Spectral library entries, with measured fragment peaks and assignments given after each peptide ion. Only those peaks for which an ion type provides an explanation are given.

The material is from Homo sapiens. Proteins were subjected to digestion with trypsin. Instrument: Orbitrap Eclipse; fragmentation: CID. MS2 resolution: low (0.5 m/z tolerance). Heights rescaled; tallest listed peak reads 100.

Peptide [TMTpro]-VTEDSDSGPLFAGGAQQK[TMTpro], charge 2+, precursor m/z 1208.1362
404.29 11 b1
451.32 16 y1
562.31 5 y2-NH3
579.36 11 y2
634.35 10 b3
690.39 7 y3-NH3
707.39 15 y3
749.35 61 b4
750.38 11 b4 iso1
778.45 10 y4
835.44 23 y5
836.39 11 b5
892.51 81 y6
893.47 15 y6 iso1
951.43 100 b6
952.41 19 b6 iso1
963.50 84 y7
964.51 18 y7 iso1
1020.46 6 b7-H2O
1038.41 27 b7
1039.40 7 b7 iso1
1077.40 11 b8-H2O
1095.43 33 b8
1096.43 7 b8 iso1
1110.56 47 y8
1111.53 16 y8 iso1
1277.58 8 a10
1305.59 42 b10
1306.57 13 b10 iso1
1320.68 35 y10
1321.68 13 y10 iso1
1377.67 29 y11
1378.67 14 y11 iso1
1424.63 12 a11
1434.61 6 b11-H2O
1447.70 7 y12-NH3
1452.63 63 b11
1453.61 22 b11 iso1
1464.70 94 y12
1465.71 40 y12 iso1
1523.64 55 b12
1524.63 23 b12 iso1
1579.70 10 y13
1580.67 18 b13
1581.64 6 b13 iso1
1637.66 10 b14
1649.68 6 y14-NH3
1666.74 54 y14
1667.76 29 y14 iso1
1708.70 18 b15
1709.72 11 b15 iso1
1781.77 12 y15
1836.68 17 b16
1837.71 9 b16 iso1
1964.73 20 b17
1965.76 12 b17 iso1
Estimated confidence: 99%

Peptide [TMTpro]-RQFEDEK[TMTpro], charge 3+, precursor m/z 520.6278
451.34 15 y1
452.34 2 y1 iso1
461.28 4 b1
490.80 100 b5²⁺
555.35 10 b6²⁺
562.34 6 y2-H2O
572.34 7 b2-NH3
580.34 39 y2
581.39 6 y2 iso1
677.40 4 y3-H2O
695.41 14 y3
696.41 2 y3 iso1
719.44 4 b3-NH3
824.35 3 y4
980.51 6 b5
981.47 3 b5 iso1
Estimated confidence: 99%